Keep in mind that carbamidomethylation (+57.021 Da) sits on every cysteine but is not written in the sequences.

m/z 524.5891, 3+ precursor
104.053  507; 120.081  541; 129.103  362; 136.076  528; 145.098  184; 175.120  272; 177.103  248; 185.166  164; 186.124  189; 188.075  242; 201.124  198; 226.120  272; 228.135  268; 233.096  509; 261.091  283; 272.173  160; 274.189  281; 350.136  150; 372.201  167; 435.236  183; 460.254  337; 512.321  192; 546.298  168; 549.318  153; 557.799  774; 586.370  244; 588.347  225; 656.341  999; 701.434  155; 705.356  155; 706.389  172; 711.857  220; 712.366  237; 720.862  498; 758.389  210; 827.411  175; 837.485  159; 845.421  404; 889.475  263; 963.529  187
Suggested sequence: MEGYQDFLKGEVR
Confidence: firm, 99%
Alternative assignments: none
Modified residues: none
Formula: C69H106N18O22S
Matched intensity: 52%
Bonds covered: 9 of 12
Precursor neutral mass: 1570.745 Da
Peak labels: 104.053 immonium M, 120.081 immonium F, 136.076 immonium Y, 175.120 y1, 186.124 int. KG, 233.096 a2, 261.091 b2, 274.189 y2, 350.136 int. EGY, 460.254 y4, 546.298 y9++, 588.347 y5, 656.341 y11++, 701.434 y6, 711.857 y12-H2O++, 720.862 y12++, 963.529 y8

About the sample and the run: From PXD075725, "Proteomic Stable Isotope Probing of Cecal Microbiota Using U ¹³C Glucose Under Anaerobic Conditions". Sample conditions: organism: mouse cecal microbiota; treatment: 100% U-13C glucose labelling; medium: deoxygenated M9 medium with 0.3 g/L sodium thioglycolate; setting: anaerobic incubation. Enzymatic digestion was performed using trypsin. Acquisition: HCD on Orbitrap Fusion Lumos.